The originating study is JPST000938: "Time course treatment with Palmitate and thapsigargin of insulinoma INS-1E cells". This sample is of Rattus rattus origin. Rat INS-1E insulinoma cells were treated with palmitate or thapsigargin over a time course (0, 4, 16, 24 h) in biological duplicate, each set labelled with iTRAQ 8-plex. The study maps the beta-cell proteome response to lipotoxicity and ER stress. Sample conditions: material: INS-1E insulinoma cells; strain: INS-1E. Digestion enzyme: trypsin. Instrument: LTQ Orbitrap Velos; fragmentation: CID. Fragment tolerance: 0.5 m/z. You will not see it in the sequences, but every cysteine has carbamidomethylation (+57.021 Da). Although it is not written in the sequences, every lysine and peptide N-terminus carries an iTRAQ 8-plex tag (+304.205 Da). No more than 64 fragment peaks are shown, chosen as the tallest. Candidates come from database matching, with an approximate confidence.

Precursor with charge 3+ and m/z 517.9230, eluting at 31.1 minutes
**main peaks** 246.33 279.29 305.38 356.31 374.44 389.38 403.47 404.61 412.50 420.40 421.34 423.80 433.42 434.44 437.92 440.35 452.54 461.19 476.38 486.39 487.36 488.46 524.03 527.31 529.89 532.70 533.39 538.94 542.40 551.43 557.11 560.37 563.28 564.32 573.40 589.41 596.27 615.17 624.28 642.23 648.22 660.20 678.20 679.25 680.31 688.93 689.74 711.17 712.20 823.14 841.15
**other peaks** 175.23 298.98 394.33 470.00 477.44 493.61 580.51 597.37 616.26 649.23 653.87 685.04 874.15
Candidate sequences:
1. QYDYDSSTIR, probability 99%
Modifications: only the fixed ones
Calculated monoisotopic mass: 1550.7520 Da
Error: -3.1 ppm
Matched intensity: 40%
Backbone bonds with an ion: 8 of 9
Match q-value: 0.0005
Order not shown by the fragments: T8-I9
Annotated peaks:
175.23 → y1 +R
389.38 → y3 +TI
476.38 → y4 +S
563.28 → y5 +S
678.20 → y6 +D
421.34 → y7++ +Y
560.37 → y9++ +YD
433.42 → b1 +Q
596.27 → b2 +Y
711.17 → b3 +D
538.94 → b6++ +YDS
434.44 → b1 iso1
477.44 → y4 iso1
564.32 → y5 iso1
597.37 → b2 iso1
679.25 → y6 iso1
712.20 → b3 iso1